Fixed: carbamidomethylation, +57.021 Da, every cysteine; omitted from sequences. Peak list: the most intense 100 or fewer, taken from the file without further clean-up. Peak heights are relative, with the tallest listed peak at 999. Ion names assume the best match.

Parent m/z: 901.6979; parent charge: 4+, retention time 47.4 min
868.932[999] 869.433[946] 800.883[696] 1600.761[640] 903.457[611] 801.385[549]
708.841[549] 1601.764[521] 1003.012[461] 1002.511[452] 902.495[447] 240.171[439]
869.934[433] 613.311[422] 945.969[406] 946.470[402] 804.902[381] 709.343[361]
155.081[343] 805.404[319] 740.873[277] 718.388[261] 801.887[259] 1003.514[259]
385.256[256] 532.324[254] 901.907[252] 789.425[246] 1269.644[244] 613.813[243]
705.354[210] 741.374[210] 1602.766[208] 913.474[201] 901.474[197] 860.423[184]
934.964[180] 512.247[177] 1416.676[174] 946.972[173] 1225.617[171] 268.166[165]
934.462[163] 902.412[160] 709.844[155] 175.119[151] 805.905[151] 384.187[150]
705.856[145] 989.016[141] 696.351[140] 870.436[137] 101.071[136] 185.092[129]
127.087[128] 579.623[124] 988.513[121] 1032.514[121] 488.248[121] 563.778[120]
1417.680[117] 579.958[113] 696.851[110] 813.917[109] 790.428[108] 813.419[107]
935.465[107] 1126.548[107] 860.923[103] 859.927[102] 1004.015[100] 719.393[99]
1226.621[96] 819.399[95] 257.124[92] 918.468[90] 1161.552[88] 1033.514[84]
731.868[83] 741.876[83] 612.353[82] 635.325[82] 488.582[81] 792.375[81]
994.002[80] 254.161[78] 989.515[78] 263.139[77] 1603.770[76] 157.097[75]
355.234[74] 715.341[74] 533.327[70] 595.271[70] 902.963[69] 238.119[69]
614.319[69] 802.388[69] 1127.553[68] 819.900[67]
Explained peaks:
y1	175.119
y3	385.256
y4	532.324
y6	718.388
y7	789.425
y8	918.468
y9	1032.514
y10	1161.552
y13	1416.676
y13^2	708.841
y15	1600.761
y15^2	800.883
y18^2	934.462
b2	254.161
b5	612.353
b11	1126.548
b11^2	563.778
b12	1225.617
b12^2	613.311
b14^2	705.354
b15^2	740.873
b16^2	804.902
b17^2	868.932
b17^3	579.623
b19^2	945.969
b20^2	1002.511
y15-17^2	792.375
b14-18^2	696.351
b15-18^2	731.868
b17-18^2	859.927
b17-17^2	860.423
b20-17^2	994.002
internal PG-28	127.087
internal PG	155.081
internal PS-28	157.097
internal PS	185.092
internal QQ	257.124
internal PGI	268.166
internal PSAQ	384.187
internal PSAQQ	512.247
immonium Q	101.071
y4 M+1	533.327
b17^3 M+1	579.958
b12^2 M+1	613.813
b12^2 M+2	614.319
b14-18^2 M+1	696.851
b14^2 M+1	705.856
y13^2 M+1	709.343
y13^2 M+2	709.844
y6 M+1	719.393
b15^2 M+1	741.374
b15^2 M+2	741.876
y7 M+1	790.428
y15^2 M+1	801.385
y15^2 M+2	801.887
y15^2 M+3	802.388
b16^2 M+1	805.404
b16^2 M+2	805.905
b17-17^2 M+1	860.923
b17^2 M+1	869.433
b17^2 M+2	869.934
b17^2 M+3	870.436
y18^2 M+1	934.964
y18^2 M+2	935.465
b19^2 M+1	946.470
b19^2 M+2	946.972
b20^2 M+1	1003.012
b20^2 M+2	1003.514
b20^2 M+3	1004.015
y9 M+1	1033.514
b11 M+1	1127.553
b12 M+1	1226.621
y13 M+1	1417.680
y15 M+1	1601.764
y15 M+2	1602.766
y15 M+3	1603.770
Likeliest peptide: RPETKPGSTGDVPSAQQPGIPSPSAENEAGEFPLR
How sure: 99%
Modifications: none
Chemical formula: C154H243N45O55
Monoisotopic mass: 3602.7601 Da
Matched intensity: 81%
Precursor neutral mass: 3602.762 Da
Residues whose order the peaks leave open: R1-P2, E3-K5, P6-D11, P13-S14, P18-G19, P21-S22, P23-A25, G30-E31, P33-L34

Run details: The sample material stems from Mus musculus. The sample: strain: T. gondii ME49 expressing GFP and luciferase; material: bone marrow-derived dendritic cells; treatment: Toxoplasma gondii infection; time: 2 h post-infection. Digestion enzyme: trypsin. MS/MS on Q Exactive HF, fragmentation by HCD.